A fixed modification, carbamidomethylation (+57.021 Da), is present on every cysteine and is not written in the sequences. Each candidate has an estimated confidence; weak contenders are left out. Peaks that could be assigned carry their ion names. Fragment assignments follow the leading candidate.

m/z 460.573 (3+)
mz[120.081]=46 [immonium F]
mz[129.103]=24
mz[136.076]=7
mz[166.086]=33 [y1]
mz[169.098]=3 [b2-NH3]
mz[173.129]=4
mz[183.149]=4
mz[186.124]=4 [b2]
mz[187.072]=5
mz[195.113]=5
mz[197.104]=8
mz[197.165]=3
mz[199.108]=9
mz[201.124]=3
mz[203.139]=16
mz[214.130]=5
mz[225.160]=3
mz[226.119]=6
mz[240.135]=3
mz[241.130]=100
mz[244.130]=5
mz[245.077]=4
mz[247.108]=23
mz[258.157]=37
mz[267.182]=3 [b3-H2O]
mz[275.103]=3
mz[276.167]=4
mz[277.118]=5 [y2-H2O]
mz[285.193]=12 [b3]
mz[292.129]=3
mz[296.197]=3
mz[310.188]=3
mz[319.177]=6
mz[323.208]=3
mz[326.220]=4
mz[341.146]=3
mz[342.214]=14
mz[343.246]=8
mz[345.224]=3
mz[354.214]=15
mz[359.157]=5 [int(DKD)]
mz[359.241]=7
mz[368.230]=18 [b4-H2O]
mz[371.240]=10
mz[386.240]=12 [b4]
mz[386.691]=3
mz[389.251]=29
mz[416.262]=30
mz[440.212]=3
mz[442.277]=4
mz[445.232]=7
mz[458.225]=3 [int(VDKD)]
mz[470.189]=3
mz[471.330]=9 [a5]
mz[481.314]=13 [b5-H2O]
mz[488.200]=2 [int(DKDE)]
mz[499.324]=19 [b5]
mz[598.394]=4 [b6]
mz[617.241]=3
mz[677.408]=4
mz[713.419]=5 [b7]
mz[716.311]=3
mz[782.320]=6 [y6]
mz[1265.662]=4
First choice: KGVTIVDKDEEF
Est. probability: 99%
Elemental formula: C61H98N14O22 | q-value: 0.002 | Neutral mass: 1378.697 Da | Stretches of unproven order: K1-G2, K8-E11

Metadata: The specimen is from Caenorhabditis elegans. The proteins underwent chymotrypsin digestion.